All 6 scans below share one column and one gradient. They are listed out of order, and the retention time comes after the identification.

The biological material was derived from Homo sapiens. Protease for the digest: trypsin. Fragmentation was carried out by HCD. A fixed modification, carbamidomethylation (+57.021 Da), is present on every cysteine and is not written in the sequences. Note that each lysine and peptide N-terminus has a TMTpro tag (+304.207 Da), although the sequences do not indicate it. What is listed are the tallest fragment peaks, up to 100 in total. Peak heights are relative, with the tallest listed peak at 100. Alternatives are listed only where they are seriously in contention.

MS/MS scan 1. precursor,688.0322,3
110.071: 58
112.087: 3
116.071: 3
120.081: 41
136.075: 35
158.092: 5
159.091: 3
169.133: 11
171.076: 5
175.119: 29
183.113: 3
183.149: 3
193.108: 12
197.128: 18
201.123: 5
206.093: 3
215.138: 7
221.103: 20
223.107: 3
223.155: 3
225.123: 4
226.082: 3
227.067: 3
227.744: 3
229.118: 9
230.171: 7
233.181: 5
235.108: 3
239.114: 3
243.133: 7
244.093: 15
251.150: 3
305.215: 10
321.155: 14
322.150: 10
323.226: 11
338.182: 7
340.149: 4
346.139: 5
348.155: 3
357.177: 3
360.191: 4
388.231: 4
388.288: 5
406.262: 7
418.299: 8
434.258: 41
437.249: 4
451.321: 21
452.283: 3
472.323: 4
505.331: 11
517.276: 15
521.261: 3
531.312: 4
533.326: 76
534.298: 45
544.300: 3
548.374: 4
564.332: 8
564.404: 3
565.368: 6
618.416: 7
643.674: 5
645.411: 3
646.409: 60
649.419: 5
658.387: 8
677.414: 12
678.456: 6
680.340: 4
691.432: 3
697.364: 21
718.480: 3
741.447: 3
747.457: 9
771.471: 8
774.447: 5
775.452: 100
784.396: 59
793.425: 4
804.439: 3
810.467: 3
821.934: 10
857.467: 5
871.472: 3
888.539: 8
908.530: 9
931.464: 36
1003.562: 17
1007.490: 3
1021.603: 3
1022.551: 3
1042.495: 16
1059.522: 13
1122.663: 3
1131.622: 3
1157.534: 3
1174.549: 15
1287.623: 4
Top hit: EVIEIDQFSYPVYR, probability 0.99
Interpreted peaks:
ion	m/z
imm. R-17	112.087
imm. F	120.081
imm. Y	136.075
y1-17	158.092
internal PV-28	169.133
y1	175.119
internal PV	197.128
internal ID-28	201.123
internal IE-28	215.138
internal IE-18	225.123
internal ID	229.118
internal FS	235.108
internal IE	243.133
internal DQ	244.093
tag ion	305.215
y2-17	321.155
y2	338.182
internal SYP	348.155
internal IDQ	357.177
internal YPV	360.191
a1	406.262
b1	434.258
y3	437.249
a2	505.331
y4-17	517.276
y8-18^2	521.261
b2	533.326
y4	534.298
a3	618.416
b3	646.409
y5-17	680.340
y5	697.364
a4	747.457
b4	775.452
y6	784.396
b5	888.539
y7	931.464
b6	1003.562
y8-17	1042.495
y8	1059.522
b7	1131.622
y9-17	1157.534
y9	1174.549
y10	1287.623
Elution time: 80.4 minutes

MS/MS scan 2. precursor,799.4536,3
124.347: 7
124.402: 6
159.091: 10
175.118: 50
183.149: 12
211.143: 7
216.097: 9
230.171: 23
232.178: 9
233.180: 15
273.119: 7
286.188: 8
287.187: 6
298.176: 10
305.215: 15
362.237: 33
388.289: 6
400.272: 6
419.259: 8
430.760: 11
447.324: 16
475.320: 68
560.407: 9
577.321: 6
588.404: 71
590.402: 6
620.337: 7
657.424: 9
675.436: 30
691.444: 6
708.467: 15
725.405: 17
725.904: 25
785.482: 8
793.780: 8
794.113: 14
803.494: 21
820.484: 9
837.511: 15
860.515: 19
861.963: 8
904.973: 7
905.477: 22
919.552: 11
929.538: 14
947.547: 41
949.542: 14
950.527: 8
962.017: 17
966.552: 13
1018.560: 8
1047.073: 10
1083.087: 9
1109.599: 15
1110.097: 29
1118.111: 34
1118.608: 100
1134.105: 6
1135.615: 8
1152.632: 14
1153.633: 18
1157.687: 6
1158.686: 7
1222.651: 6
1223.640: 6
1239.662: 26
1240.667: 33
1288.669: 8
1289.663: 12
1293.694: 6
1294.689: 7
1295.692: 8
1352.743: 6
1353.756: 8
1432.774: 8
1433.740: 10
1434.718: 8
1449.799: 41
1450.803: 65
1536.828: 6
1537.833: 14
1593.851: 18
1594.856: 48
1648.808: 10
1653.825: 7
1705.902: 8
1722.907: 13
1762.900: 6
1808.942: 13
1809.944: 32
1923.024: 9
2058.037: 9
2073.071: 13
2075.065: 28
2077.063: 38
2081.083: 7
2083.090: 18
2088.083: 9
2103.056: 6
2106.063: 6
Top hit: GLLSQGSPLSWEETKR, probability 0.99
Interpreted peaks:
ion	m/z
imm. W	159.091
y1	175.118
internal PL-28	183.149
internal PL	211.143
internal SQ	216.097
internal SQG	273.119
internal SPL	298.176
tag ion	305.215
b1	362.237
y4^2	419.259
a2	447.324
b2	475.320
a3	560.407
b3	588.404
y7^2	620.337
b4-18	657.424
b4	675.436
y3-17	691.444
y3	708.467
y9^2	725.405
y9^2 M+1	725.904
b5-18	785.482
parent-17^3	793.780
parent-17^3 M+1	794.113
b5	803.494
y4-17	820.484
y4	837.511
b6	860.515
y13^2	904.973
a7	919.552
b7-18	929.538
b7	947.547
y5	966.552
y6-17	1135.615
y6	1152.632
y6 M+1	1153.633
b9	1157.687
b9 M+1	1158.686
y7	1239.662
y7 M+1	1240.667
y8	1352.743
y8 M+1	1353.756
y9-17	1432.774
y9	1449.799
y9 M+1	1450.803
y10	1536.828
y11	1593.851
y13	1808.942
Elution time: 66.4 minutes

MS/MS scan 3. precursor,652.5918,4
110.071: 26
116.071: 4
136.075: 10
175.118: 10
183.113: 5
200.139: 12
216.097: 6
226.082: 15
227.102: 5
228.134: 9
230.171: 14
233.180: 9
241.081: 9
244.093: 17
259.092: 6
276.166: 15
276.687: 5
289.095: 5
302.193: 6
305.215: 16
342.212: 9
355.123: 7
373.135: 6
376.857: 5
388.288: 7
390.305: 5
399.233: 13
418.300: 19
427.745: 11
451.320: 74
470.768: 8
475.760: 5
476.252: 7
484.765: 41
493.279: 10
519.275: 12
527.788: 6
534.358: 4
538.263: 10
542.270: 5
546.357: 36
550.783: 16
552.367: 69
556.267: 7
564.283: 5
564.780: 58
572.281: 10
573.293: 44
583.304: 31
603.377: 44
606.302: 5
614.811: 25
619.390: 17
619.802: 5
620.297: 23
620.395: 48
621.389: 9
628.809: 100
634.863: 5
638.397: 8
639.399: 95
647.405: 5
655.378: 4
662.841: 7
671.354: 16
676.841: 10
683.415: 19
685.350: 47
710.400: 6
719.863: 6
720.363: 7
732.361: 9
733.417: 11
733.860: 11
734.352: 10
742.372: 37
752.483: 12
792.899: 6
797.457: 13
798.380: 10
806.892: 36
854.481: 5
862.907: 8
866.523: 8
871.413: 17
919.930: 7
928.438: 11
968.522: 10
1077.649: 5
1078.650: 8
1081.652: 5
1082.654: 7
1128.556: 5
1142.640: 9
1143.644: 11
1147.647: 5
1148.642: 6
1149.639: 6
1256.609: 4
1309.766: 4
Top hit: IQHNGNCQLNEENLSTK, probability 0.99
Interpreted peaks:
ion	m/z
imm. H	110.071
internal LN-28	200.139
internal NE-28	216.097
internal NE-18	226.082
internal LN	228.134
internal EE-18	241.081
internal NE	244.093
internal EE	259.092
y2^2	276.687
internal CQ	289.095
tag ion	305.215
b3^2	342.212
internal NEE-18	355.123
internal NEE	373.135
a1	390.305
b4^2	399.233
b1	418.300
b5^2	427.745
y1	451.320
b6-18^2	475.760
b6-17^2	476.252
b6^2	484.765
y2-18	534.358
b2	546.357
y2	552.367
b7-17^2	556.267
b7^2	564.780
b8-18^2	619.802
b8-17^2	620.297
y3-18	621.389
b8^2	628.809
y3	639.399
b9-17^2	676.841
b3	683.415
b9^2	685.350
b10-17^2	733.860
b10^2	742.372
y4	752.483
b4	797.457
b11-17^2	798.380
b11^2	806.892
b5	854.481
b12-17^2	862.907
y5	866.523
b12^2	871.413
b13-17^2	919.930
b13^2	928.438
b6	968.522
b7	1128.556
b8	1256.609
Elution time: 29.4 minutes

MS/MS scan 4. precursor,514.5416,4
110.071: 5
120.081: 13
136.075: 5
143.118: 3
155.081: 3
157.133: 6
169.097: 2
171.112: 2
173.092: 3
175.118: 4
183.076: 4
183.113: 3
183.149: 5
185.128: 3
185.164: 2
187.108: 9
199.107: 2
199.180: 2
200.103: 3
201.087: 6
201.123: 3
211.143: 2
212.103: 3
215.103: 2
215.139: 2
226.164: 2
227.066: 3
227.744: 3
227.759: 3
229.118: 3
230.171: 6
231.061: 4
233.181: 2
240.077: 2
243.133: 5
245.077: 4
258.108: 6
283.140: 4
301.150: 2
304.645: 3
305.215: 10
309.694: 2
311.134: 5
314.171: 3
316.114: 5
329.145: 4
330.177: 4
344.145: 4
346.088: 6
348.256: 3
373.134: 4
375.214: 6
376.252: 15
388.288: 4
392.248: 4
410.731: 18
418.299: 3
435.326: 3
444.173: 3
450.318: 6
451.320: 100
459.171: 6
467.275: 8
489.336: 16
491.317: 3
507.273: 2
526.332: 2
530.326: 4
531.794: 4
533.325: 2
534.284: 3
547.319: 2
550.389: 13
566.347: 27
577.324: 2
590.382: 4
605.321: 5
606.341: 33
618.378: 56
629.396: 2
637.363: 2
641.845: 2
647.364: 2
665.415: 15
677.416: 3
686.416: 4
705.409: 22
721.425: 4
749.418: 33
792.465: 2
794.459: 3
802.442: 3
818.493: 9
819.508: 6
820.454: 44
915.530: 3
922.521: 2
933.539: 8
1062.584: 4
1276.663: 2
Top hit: ALEMAIEAGAEDVK, probability 0.90
Interpreted peaks:
ion	m/z
internal AI-28	157.133
internal EA-28	173.092
internal EA-18	183.076
internal AI	185.128
internal DV-28	187.108
internal AGA	200.103
internal EA	201.087
internal DV	215.103
internal LE-28	215.139
y1^2	226.164
internal ED-18	227.066
internal LE	243.133
internal ED	245.077
internal EAG	258.108
tag ion	305.215
internal AIE	314.171
internal AED	316.114
internal EAGA	329.145
internal EDV	344.145
a1	348.256
internal GAED	373.134
b1	376.252
y1	451.320
b2	489.336
y2	550.389
a3	590.382
b3	618.378
y3	665.415
a4	721.425
b4	749.418
a5	792.465
y4	794.459
b5-18	802.442
b5	820.454
b6-18	915.530
y6	922.521
b6	933.539
b7	1062.584
Elution time: 82.4 minutes

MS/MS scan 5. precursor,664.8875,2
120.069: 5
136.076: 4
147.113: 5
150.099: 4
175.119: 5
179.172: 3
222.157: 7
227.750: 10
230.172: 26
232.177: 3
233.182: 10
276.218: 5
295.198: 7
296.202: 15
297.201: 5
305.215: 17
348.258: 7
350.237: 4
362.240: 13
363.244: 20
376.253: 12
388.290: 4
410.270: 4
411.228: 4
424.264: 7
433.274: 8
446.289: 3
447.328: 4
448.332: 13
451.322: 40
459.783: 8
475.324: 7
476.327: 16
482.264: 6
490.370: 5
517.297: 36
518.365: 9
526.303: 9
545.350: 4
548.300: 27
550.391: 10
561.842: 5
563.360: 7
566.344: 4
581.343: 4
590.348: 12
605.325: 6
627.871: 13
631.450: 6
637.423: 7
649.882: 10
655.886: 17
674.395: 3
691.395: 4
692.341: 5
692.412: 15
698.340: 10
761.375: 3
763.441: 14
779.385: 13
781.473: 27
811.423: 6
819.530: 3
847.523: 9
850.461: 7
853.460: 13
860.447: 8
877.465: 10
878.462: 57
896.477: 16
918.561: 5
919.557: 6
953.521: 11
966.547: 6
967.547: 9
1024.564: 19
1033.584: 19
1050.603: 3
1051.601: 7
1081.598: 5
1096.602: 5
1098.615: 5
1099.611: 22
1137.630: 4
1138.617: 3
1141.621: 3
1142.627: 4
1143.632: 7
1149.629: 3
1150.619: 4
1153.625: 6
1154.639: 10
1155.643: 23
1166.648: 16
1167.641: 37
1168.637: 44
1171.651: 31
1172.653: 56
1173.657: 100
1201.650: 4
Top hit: AGDGSSVK, probability 0.99
Interpreted peaks:
ion	m/z
tag ion	305.215
a1	348.258
b1	376.253
b2	433.274
y1	451.322
b3	548.300
y2	550.391
b4	605.325
y3	637.423
parent-18^2	655.886
b6-18	761.375
b6	779.385
y5	781.473
a7	850.461
b7-18	860.447
b7	878.462
y7	953.521
Elution time: 14.6 minutes

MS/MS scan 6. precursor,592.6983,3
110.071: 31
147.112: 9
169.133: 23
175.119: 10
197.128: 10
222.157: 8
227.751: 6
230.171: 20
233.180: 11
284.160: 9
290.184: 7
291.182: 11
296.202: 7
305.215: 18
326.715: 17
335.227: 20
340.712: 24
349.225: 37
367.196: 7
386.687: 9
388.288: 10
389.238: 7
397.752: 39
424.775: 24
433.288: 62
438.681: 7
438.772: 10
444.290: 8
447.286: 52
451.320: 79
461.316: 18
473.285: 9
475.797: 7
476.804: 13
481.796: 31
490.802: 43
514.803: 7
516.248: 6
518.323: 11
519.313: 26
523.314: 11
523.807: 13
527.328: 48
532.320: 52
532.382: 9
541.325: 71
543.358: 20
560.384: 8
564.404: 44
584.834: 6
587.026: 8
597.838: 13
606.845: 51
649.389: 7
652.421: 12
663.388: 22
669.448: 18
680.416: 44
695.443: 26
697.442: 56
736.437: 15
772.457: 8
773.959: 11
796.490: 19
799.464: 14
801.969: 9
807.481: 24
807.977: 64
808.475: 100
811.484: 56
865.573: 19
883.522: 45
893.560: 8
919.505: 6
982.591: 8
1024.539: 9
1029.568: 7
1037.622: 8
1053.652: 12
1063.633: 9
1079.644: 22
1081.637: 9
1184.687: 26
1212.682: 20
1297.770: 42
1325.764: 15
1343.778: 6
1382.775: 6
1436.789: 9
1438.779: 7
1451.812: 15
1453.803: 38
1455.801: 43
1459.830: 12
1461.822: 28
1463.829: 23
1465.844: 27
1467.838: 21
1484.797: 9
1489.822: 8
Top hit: RVHPVSTMIK, probability 0.99
Interpreted peaks:
ion	m/z
imm. H	110.071
internal PV-28	169.133
internal PV	197.128
internal PVS	284.160
tag ion	305.215
b3-17^2	340.712
b3^2	349.225
b4-17^2	389.238
b4^2	397.752
b5-17^2	438.772
b5^2	447.286
y1	451.320
b1	461.316
b6-18^2	481.796
b6^2	490.802
internal PVSTM	516.248
b7-18^2	532.320
b7^2	541.325
b2-17	543.358
b2	560.384
y2	564.404
parent-17^3	587.026
b8-18^2	597.838
b8^2	606.845
y9-18^2	649.389
b9^2	663.388
a3	669.448
b3-17	680.416
y3	695.443
b3	697.442
y4	796.490
a5	865.573
y5	883.522
b5	893.560
y6	982.591
a7	1053.652
b7-18	1063.633
y7	1079.644
b7	1081.637
a8	1184.687
b8	1212.682
y9-18	1297.770
b9	1325.764
Elution time: 24.6 minutes